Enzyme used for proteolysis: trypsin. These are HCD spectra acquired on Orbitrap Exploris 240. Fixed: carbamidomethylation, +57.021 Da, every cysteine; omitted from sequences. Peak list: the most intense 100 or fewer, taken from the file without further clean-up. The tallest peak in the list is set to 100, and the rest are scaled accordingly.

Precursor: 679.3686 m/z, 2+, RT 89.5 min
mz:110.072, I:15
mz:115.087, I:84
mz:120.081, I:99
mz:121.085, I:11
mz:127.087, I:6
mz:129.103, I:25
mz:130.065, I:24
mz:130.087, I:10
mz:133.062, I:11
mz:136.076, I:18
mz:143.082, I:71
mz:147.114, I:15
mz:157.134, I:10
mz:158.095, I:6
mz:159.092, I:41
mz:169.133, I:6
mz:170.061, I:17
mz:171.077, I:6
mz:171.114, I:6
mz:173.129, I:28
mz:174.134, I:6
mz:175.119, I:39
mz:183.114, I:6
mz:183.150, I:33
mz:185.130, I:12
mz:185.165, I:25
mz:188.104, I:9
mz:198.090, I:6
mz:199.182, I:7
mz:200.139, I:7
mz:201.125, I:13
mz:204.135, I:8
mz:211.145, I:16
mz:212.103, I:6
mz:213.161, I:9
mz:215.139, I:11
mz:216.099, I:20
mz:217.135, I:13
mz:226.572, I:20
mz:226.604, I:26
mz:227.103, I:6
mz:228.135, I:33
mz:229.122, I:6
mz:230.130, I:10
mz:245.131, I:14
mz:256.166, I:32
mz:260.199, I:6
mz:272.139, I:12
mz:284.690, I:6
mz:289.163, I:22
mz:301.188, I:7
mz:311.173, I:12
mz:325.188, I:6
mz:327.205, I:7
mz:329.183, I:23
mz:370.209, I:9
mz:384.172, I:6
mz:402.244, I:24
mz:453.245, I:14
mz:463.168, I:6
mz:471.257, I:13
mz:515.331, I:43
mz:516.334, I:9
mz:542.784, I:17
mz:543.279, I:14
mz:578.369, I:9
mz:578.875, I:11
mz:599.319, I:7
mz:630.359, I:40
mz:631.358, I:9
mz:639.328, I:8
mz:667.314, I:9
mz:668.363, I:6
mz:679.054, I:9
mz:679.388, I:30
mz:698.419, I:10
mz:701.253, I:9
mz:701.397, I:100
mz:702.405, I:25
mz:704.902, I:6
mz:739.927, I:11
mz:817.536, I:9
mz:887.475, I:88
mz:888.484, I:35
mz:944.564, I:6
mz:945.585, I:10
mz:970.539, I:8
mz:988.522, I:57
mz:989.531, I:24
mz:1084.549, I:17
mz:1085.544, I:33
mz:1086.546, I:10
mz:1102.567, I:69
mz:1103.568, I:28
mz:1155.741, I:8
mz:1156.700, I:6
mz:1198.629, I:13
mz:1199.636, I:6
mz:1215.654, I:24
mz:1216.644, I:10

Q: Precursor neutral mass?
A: Mass (neutral) 1356.723 Da, computed as (m/z − 1.00728) × 2.

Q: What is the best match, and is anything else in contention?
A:
1. [Carbamyl]-VINTWADIINR (90%)

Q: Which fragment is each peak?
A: 115.087 a1, 143.082 b1, 158.095 y1-NH3, 159.092 imm. W, 175.119 y1, 188.104 NT-CO internal, 198.090 NT-H2O internal, 200.139 IN-CO internal, 216.099 NT internal, 228.135 IN internal, 256.166 b2, 272.139 y2-NH3, 289.163 y2, 311.173 INT-H2O internal, 329.183 INT internal, 370.209 b3, 402.244 y3, 453.245 b4-H2O, 471.257 b4, 515.331 y4, 516.334 y4 isotope, 542.784 y9-H2O^2, 543.279 y9-NH3^2, 599.319 y10-H2O^2, 630.359 y5, 631.358 y5 isotope, 639.328 b5-H2O, 701.397 y6, 702.405 y6 isotope, 887.475 y7, 888.484 y7 isotope, 988.522 y8, 989.531 y8 isotope, 1084.549 y9-H2O, 1085.544 y9-NH3, 1086.546 y9-NH3 isotope, 1102.567 y9, 1103.568 y9 isotope, 1198.629 y10-NH3, 1199.636 y10-NH3 isotope, 1215.654 y10

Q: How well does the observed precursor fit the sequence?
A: From the calculated m/z, 679.3648, an error of +5.6 ppm follows.

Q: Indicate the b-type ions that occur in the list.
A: b1, b2, b3 and b4.

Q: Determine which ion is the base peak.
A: It is y6 at m/z 701.397: the last 6 residues (ADIINR), charge 1+.

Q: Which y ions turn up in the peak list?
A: y1, y2, y3, y4, y5, y6, y7, y8, y9 and y10.